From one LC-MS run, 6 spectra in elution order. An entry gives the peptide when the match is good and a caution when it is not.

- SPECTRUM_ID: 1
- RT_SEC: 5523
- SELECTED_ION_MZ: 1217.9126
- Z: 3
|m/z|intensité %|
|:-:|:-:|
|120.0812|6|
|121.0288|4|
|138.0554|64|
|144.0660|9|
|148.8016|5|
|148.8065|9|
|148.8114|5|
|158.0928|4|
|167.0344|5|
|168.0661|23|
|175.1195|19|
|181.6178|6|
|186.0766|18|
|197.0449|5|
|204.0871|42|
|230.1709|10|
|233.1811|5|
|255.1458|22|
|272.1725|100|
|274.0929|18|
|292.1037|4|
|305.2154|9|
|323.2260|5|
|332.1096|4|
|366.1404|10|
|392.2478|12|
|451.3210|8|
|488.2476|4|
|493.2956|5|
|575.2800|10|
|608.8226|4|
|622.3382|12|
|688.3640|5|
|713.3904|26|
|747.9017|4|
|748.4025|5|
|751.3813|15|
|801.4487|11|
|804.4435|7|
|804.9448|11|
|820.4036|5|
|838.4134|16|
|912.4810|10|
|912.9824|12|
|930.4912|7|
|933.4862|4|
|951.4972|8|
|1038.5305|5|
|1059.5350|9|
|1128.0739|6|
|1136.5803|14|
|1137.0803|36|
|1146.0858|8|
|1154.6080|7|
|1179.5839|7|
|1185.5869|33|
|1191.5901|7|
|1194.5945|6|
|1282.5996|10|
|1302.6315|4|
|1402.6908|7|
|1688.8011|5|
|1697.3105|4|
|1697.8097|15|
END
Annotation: 175.1195: y1+, 272.1725: y2+, 488.2476: y4+, 575.2800: y5+, 688.3640: y6+, 801.4487: y7+, 930.4912: y8+, 1059.5350: y9+, 713.3904: y12++, 392.2478: b1+, 493.2956: b2+, 622.3382: b3+, 751.3813: b4+, 838.4134: b5+, 951.4972: b6+, 1038.5305: b7+, 1282.5996: b9+, 158.0928: y1-NH3+, 255.1458: y2-NH3+, 912.4810: y8-H2O+, 747.9017: y13-H3PO4++, 804.4435: y14-H3PO4++, 1136.5803: y20-H3PO4++, 820.4036: b5-H2O+, 933.4862: b6-H2O+, 332.1096: int(SED), 120.0812: imm(F), 305.2154: whole tag, 748.4025: y13-H3PO4++ iso1, 804.9448: y14-H3PO4++ iso1, 1137.0803: y20-H3PO4++ iso1
Call: [TMTpro]-STEESLSEDAFTESELS[Phospho]PIREELLSSEPR
Confidence in the match: very high, 98%
Could also be: none
PTMs: a TMTpro tag on the N-terminus and phosphorylation on S17
Bond coverage: 17 of 28
Taxon: Mus musculus

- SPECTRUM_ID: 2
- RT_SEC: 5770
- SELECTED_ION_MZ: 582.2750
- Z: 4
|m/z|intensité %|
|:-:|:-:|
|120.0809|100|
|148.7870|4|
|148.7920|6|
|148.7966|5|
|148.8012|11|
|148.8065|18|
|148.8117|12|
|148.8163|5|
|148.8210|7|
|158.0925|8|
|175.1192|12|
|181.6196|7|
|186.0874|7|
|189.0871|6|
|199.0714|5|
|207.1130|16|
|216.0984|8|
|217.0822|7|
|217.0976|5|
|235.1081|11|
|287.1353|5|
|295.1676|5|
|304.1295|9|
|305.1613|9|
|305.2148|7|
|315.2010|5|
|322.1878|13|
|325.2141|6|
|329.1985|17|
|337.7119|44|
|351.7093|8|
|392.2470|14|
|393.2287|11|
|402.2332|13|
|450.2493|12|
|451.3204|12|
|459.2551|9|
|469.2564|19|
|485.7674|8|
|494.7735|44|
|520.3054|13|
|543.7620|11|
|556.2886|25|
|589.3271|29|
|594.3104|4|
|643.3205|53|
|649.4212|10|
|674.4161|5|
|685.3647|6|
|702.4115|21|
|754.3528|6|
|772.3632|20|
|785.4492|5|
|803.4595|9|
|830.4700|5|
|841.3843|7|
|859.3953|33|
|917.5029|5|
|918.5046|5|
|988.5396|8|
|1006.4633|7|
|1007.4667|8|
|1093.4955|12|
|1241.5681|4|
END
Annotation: 175.1192: y1+, 322.1878: y2+, 469.2564: y3+, 556.2886: y4+, 643.3205: y5+, 772.3632: y6+, 859.3953: y7+, 1006.4633: y8+, 1093.4955: y9+, 392.2470: b1+, 520.3054: b2+, 158.0925: y1-NH3+, 305.1613: y2-NH3+, 754.3528: y6-H2O+, 841.3843: y7-H2O+, 589.3271: b3-H3PO4+, 702.4115: b4-H3PO4+, 803.4595: b5-H3PO4+, 917.5029: b6-H3PO4+, 988.5396: b7-H3PO4+, 186.0874: int(NA), 189.0871: int(SE-CO), 199.0714: int(SE-H2O), 207.1130: int(FS-CO), 216.0984: int(TN), 217.0822: int(SE), 217.0976: int(FS-H2O), 235.1081: int(FS), 287.1353: int(TNA), 120.0809: imm(F), 305.2148: whole tag, 918.5046: b6-H3PO4+ iso1, 1007.4667: y8+ iso1
Call: [TMTpro]-SQS[Phospho]LTNAFSFSESSFFR
Confidence in the match: very high, 99%
Could also be: none
PTMs: a TMTpro tag on the N-terminus and phosphorylation on S3
Bond coverage: 11 of 16
Taxon: Mus musculus

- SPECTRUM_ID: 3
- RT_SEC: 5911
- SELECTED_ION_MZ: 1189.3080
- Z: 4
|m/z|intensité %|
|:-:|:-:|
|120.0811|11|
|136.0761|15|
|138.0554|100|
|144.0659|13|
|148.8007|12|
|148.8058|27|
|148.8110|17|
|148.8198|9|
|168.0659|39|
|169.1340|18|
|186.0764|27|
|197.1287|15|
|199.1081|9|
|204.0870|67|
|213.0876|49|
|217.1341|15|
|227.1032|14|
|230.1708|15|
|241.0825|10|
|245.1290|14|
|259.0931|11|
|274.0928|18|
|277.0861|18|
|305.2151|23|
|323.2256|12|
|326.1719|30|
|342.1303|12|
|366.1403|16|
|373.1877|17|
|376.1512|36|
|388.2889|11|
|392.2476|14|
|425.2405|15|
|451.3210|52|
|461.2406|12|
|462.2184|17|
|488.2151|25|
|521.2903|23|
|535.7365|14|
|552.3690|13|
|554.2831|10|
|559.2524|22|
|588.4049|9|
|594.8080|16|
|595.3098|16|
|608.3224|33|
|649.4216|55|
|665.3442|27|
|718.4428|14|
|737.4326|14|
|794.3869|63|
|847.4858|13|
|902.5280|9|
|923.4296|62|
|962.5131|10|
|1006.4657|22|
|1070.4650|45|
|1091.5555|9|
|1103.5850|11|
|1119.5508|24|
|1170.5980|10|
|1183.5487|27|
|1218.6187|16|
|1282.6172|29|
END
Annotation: 451.3210: y1+, 552.3690: y2+, 649.4216: y3+, 392.2476: b1+, 521.2903: b2+, 608.3224: b3+, 665.3442: b4+, 794.3869: b5+, 923.4296: b6+, 1070.4650: b7+, 1183.5487: b8+, 1282.6172: b9+, 718.4428: y4-H3PO4+, 847.4858: y5-H3PO4+, 962.5131: y6-H3PO4+, 1091.5555: y7-H3PO4+, 594.8080: y8-H3PO4++, 1006.4657: b7-CH4SO+, 1119.5508: b8-CH4SO+, 1218.6187: b9-CH4SO+, 326.1719: int(PVE), 342.1303: int(PED), 373.1877: int(PFQ), 376.1512: int(PDY), 425.2405: int(PVEV), 488.2151: int(PFQD), 554.2831: int(PVEVE), 559.2524: int(PFQDA), 120.0811: imm(F), 136.0761: imm(Y), 305.2151: whole tag, 595.3098: y8-H3PO4++ iso1
Call: [TMTpro]-SESGEEM[Oxidation]LVPFQDAPVEVEENTELPDYLPEDES[Phospho]PTK[TMTpro]
Confidence in the match: high, 90%
Could also be: none
PTMs: a TMTpro tag on the N-terminus, oxidation on M7, phosphorylation on S33 and a TMTpro tag on K36
Bond coverage: 12 of 35
Taxon: Mus musculus

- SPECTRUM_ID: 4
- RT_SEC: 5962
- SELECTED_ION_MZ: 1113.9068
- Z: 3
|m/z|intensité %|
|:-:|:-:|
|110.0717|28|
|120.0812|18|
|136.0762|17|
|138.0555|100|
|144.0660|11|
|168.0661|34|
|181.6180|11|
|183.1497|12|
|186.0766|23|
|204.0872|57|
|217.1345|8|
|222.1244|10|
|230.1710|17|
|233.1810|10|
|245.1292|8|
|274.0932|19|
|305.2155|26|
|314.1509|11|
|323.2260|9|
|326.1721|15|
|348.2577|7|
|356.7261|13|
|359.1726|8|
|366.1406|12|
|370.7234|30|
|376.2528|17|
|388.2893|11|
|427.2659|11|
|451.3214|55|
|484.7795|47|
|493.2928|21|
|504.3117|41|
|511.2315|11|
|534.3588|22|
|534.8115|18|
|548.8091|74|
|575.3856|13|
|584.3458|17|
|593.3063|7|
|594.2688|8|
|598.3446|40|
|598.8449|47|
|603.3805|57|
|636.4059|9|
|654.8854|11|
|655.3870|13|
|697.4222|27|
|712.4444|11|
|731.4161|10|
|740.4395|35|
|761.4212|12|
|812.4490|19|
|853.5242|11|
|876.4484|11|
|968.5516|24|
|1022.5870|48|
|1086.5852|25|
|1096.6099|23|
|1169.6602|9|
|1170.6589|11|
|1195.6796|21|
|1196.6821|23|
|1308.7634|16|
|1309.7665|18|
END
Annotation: 451.3214: y1+, 761.4212: y3+, 876.4484: y4+, 1086.5852: y6+, 376.2528: b1+, 504.3117: b2+, 603.3805: b3+, 740.4395: b4+, 370.7234: b4++, 853.5242: b5+, 427.2659: b5++, 968.5516: b6+, 484.7795: b6++, 1096.6099: b7+, 548.8091: b7++, 1195.6796: b8+, 1308.7634: b9+, 654.8854: b9++, 534.3588: y2-CH4SO+, 697.4222: y3-CH4SO+, 812.4490: y4-CH4SO+, 1022.5870: y6-CH4SO+, 1169.6602: y7-CH4SO+, 348.2577: a1+, 575.3856: a3+, 712.4444: a4+, 217.1345: int(PF-CO), 245.1292: int(PF), 326.1721: int(PLD), 359.1726: int(PFN), 110.0717: imm(H), 120.0812: imm(F), 136.0762: imm(Y), 305.2155: whole tag, 655.3870: b9++ iso1, 1170.6589: y7-CH4SO+ iso1, 1196.6821: b8+ iso1, 1309.7665: b9+ iso1
Call: [TMTpro]-AQVHLDQVITS[Phospho]PFNTAFPLDYM[Oxidation]K[TMTpro]
Confidence in the match: moderate, 80%
Could also be: [TMTpro]-AQVHLDQVITSPFNT[Phospho]AFPLDYM[Oxidation]K[TMTpro] (very low, 10%); [TMTpro]-AQVHLDQVIT[Phospho]SPFNTAFPLDYM[Oxidation]K[TMTpro] (very low, 5%)
The fragments leave the site open.
Taxon: Mus musculus

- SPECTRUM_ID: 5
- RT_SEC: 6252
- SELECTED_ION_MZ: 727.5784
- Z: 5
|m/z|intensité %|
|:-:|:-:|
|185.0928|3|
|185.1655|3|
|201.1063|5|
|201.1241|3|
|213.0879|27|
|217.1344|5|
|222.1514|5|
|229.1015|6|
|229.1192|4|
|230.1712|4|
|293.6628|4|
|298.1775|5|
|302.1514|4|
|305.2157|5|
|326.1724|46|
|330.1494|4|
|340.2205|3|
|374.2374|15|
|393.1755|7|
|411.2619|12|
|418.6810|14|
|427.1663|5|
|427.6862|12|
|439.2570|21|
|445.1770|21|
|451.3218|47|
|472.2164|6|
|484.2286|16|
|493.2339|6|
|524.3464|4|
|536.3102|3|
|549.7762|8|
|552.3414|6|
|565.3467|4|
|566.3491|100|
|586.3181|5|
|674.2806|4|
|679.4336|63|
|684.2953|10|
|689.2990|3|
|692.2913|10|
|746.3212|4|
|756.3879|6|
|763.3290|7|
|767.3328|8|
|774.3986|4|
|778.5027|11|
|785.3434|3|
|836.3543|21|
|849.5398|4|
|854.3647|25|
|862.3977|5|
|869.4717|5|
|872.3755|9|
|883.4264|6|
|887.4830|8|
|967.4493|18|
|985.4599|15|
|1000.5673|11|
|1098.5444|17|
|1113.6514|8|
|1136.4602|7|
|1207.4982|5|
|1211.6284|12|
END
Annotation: 451.3218: y1+, 566.3491: y2+, 679.4336: y3+, 340.2205: y3++, 778.5027: y4+, 849.5398: y5+, 472.2164: b1+, 684.2953: b3+, 785.3434: b4+, 872.3755: b5+, 985.4599: b6+, 1098.5444: b7+, 1211.6284: b8+, 586.3181: b3-H3PO4+, 767.3328: b4-H2O+, 774.3986: b5-H3PO4+, 854.3647: b5-H2O+, 887.4830: b6-H3PO4+, 967.4493: b6-H2O+, 1000.5673: b7-H3PO4+, 1113.6514: b8-H3PO4+, 185.0928: int(PD-CO), 201.1063: int(PM-CO), 201.1241: int(SL), 213.0879: int(PD), 229.1015: int(PM), 229.1192: int(DL), 302.1514: int(PFG), 326.1724: int(LPD), 330.1494: int(PMT), 393.1755: int(FGST), 439.2570: int(LLPD), 445.1770: int(PMTD), 536.3102: int(PDLLP), 689.2990: int(PMTDPF), 305.2157: whole tag
Call: [TMTpro]-S[Phospho]PDTSLLLPDLLPMTDPFGSTSDAVIDK[TMTpro]
Confidence in the match: high, 90%
Could also be: none
PTMs: a TMTpro tag on the N-terminus, phosphorylation on S1 and a TMTpro tag on K28
Bond coverage: 12 of 27
Taxon: Mus musculus

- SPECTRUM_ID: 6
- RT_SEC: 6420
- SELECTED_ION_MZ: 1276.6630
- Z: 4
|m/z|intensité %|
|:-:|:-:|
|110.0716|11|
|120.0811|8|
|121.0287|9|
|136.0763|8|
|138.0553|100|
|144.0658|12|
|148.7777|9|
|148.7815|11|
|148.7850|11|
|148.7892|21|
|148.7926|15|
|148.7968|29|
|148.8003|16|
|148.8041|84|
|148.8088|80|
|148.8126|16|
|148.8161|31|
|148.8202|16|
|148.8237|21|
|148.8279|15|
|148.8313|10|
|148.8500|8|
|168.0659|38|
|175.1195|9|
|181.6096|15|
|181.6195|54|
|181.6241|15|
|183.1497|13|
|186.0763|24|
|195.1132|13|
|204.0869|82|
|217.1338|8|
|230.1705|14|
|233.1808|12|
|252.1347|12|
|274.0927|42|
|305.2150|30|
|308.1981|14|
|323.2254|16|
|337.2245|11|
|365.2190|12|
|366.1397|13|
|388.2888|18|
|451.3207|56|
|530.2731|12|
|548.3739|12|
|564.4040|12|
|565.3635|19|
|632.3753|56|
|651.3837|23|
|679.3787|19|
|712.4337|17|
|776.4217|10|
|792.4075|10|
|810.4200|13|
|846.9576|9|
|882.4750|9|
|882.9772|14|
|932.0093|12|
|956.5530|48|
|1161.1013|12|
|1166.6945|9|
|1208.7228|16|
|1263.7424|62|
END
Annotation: 451.3207: y1+, 565.3635: y2+, 712.4337: y3+, 956.5530: y5+, 1166.6945: y7+, 1263.7424: y8+, 632.3753: y8++, 776.4217: b4+, 1208.7228: b5+, 846.9576: b9++, 882.4750: b10++, 932.0093: b11++, 1161.1013: b16-H3PO4++, 252.1347: int(PGP), 308.1981: int(PPL), 365.2190: int(IPGP), 120.0811: imm(F), 305.2150: whole tag, 882.9772: b10++ iso1
Call: [TMTpro]-SQQQK[TMTpro]PEEEAVSSSQS[Phospho]PTATEIPGPLGSGLMPPLPFFNK[TMTpro]
Confidence in the match: low, 45%
Could also be: [TMTpro]-SQQQK[TMTpro]PEEEAVSSS[Phospho]QSPTATEIPGPLGSGLMPPLPFFNK[TMTpro] (very low, 15%); [TMTpro]-SQQQK[TMTpro]PEEEAVSS[Phospho]SQSPTATEIPGPLGSGLMPPLPFFNK[TMTpro] (very low, 15%); [TMTpro]-SQQQK[TMTpro]PEEEAVS[Phospho]SSQSPTATEIPGPLGSGLMPPLPFFNK[TMTpro] (very low, 10%)
The fragments leave the site open.
Taxon: Mus musculus

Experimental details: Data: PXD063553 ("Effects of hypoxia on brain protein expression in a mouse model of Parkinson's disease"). The sample originates from Mus musculus. Substantia nigra lysed in urea/SDS EPPS buffer, reduced, alkylated, SP3 cleanup, Lys-C/trypsin digestion, TMTpro labelling and pooling; Fe-NTA phosphopeptide enrichment, flow-through for total proteome with basic reversed-phase fractionation; Orbitrap Fusion Lumos/Eclipse LC-MS/MS. The protease here was trypsin. The fragmentation method was HCD.